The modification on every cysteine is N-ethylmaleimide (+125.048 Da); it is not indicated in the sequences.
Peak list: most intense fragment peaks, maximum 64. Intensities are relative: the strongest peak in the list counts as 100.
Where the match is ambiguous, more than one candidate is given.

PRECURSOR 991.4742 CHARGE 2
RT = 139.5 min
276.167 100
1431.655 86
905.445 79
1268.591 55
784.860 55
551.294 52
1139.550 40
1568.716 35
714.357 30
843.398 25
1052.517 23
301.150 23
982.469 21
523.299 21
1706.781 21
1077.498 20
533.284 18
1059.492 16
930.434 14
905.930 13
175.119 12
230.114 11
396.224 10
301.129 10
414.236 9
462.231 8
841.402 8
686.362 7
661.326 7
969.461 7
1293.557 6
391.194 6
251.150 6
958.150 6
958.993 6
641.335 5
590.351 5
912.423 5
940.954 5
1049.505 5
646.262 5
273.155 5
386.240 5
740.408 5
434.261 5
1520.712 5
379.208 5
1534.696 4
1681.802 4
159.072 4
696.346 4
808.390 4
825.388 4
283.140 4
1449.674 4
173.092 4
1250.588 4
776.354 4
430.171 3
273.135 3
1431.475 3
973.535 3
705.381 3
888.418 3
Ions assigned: 173.092 b2, 175.119 y1, 230.114 b3, 251.150 int(LH), 273.135 int(HY-CO), 273.155 a4, 276.167 y2, 283.140 b4-H2O, 301.129 int(HY), 301.150 b4, 379.208 int(GALH), 386.240 a5, 391.194 y3, 396.224 b5-H2O, 414.236 b5, 430.171 int(HYE), 462.231 y4, 523.299 a6, 533.284 b6-H2O, 551.294 b6, 661.326 y6, 686.362 a7, 696.346 b7-H2O, 714.357 b7, 776.354 y13-NH3²⁺, 784.860 y13²⁺, 808.390 y7, 825.388 b8-H2O, 841.402 y14²⁺, 843.398 b8, 888.418 y8-NH3, 905.445 y8, 912.423 b9-H2O, 930.434 b9, 940.954 y17²⁺, 982.469 p-H2O²⁺, 1049.505 a10, 1052.517 y9, 1059.492 b10-H2O, 1077.498 b10, 1139.550 y10, 1250.588 y11-H2O, 1268.591 y11, 1431.655 y12, 1449.674 b13, 1520.712 b14, 1568.716 y13, 1681.802 y14, 1706.781 b16
ID: TAGALHYESFPFQAADTR, probability 99%
PTMs: none | Formula: C89H128N24O28 | Mass error: +0.4 ppm | Bonds covered: 17 of 17 | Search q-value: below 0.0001 | Observed mass: 1980.934 Da | Residues whose order the peaks leave open: none

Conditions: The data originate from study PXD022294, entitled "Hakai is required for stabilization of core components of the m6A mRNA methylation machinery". This one is from Drosophila melanogaster. Sample details: strain: S2R+; material: cells; genotype: control knockdown (lacZ dsRNA). Protease: trypsin. Fragmentation by HCD; spectra measured on Q Exactive Plus.